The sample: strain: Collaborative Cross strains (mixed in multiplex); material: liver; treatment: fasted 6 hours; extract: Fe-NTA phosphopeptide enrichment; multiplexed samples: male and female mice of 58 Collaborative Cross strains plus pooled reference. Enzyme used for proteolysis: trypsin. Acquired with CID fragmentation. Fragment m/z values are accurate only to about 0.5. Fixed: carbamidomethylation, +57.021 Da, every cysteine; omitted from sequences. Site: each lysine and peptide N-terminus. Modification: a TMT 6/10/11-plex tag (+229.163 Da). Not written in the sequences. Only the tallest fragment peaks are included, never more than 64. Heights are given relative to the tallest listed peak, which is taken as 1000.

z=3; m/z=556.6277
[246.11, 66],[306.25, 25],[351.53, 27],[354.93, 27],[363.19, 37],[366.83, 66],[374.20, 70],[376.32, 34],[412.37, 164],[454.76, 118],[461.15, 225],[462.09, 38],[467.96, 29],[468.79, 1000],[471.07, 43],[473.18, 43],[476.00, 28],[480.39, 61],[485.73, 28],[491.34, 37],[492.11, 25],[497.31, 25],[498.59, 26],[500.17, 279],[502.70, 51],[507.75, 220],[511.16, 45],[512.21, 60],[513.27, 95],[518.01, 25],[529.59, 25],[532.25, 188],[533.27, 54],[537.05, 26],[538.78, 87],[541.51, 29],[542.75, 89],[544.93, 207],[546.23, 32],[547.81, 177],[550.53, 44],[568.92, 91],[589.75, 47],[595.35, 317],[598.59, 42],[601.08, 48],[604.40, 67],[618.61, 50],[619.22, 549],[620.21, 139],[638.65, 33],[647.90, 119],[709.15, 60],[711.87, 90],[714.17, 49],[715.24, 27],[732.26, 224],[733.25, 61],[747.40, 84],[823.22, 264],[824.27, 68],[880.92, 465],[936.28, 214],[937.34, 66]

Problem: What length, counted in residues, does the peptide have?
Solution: A total of 13 residues.

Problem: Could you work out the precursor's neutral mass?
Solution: Result 1666.861 Da; calc: (m/z − 1.00728) × 3.

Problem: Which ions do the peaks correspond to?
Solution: y2+ (246.11) | y7++ (366.83) | y3+ (374.20) | b5++ (412.37) | y4+ (461.15) | y4+ 13C (462.09) | b6++ (468.79) | y9++ (480.39) | y5+ (532.25) | y5+ 13C (533.27) | b8++ (568.92) | b9-H2O++ (595.35) | y6+ (619.22) | y6+ 13C (620.21) | b10++ (647.90) | b4+ (709.15) | b11++ (711.87) | y7+ (732.26) | y7+ 13C (733.25) | b12++ (747.40) | b5+ (823.22) | b5+ 13C (824.27) | b6+ (936.28) | b6+ 13C (937.34)

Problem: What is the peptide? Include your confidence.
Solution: AS[+79.9663]LQNLLSASQAR (secure)

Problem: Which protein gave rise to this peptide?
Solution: Fumarylacetoacetase (Fah, P35505), residues 83 to 95.

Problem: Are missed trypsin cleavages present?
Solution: Count: 0.

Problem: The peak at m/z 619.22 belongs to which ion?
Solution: mz=619.22; ion=y6+; description=the last 6 residues (SASQAR), charge 1+

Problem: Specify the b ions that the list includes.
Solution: b4, b5, b6, b8, b10, b11 and b12.